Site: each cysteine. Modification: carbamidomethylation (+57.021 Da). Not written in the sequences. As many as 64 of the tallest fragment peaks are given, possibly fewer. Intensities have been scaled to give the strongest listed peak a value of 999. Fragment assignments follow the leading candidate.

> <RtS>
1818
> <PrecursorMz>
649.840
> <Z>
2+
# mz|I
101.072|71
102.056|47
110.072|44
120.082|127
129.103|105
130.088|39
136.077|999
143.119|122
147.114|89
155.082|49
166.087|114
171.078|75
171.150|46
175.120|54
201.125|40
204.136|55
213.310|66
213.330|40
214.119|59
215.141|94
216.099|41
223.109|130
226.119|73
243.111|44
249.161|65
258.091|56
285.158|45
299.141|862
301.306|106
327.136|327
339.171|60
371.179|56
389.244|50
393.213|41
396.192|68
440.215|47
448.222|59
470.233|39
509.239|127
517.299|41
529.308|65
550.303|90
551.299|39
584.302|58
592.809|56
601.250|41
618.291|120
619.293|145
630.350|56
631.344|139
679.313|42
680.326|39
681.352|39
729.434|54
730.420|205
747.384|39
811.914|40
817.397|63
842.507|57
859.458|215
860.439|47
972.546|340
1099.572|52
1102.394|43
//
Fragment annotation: 136.08 Y immonium, 299.14 a2, 972.55 y8, 327.14 b2, 859.46 y7, 730.42 y6, 631.34 y5, 129.10 y1-H2O, 147.11 y1, 101.07 Q immonium, 214.12 VN internal, 389.24 y3, 102.06 E immonium, 440.22 b3, 243.11 NQ internal, 517.30 y4, 130.09 y1-NH3
Putative peptide: YYLEVNQLEK
Reliability: very strong
Next best: none
Chemical formula: C60H91N13O19; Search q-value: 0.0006; Protein match: Lumican (LUM, P51884); Residues: 279-288; Taxon: Homo sapiens; Measured neutral mass: 1297.665 Da

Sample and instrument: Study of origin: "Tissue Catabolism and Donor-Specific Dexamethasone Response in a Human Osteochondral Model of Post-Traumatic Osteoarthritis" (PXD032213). Material from Homo sapiens was analysed. Sample conditions: material: explant culture medium; clinical group: normal (Collins grade 0-1); treatment: mechanical injury + TNF-alpha/IL-6/sIL-6R; dose: 60% strain impact; 25 ng/mL TNF-alpha + 50 ng/mL IL-6 + 250 ng/mL sIL-6R; time: pooled medium days 3-21; medium: low-glucose phenol red-free DMEM. Enzymatic digestion was performed using trypsin. For these measurements the instrument was Q Exactive HF-X and fragmentation was done by HCD.